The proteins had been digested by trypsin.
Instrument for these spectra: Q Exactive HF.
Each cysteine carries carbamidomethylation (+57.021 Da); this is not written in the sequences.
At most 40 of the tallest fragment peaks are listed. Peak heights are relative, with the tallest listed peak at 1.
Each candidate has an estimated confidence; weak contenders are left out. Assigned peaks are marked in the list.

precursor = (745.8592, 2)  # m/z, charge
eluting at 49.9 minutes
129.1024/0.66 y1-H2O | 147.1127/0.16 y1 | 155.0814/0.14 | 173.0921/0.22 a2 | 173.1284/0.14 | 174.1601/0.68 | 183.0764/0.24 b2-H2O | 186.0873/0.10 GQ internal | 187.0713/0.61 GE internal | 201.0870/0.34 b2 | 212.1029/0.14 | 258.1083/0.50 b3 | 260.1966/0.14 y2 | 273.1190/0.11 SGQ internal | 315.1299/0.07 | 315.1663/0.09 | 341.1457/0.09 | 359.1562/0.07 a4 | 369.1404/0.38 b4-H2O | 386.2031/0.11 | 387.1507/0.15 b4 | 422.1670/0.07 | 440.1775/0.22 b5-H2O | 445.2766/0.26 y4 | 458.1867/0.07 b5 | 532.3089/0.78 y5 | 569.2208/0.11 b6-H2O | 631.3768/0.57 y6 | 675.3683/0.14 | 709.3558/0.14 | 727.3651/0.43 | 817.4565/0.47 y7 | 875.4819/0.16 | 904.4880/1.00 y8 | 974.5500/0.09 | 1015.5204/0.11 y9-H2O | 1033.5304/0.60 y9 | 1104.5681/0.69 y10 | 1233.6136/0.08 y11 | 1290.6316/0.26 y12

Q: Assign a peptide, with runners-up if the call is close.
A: EAGEAESWVSGQIK, probability 99%
Likely co-fragmented peptide: SINAEVTNSAIELK (2+), giving b3 315.1663, b4 386.2031, y8 875.4819, y9 974.5500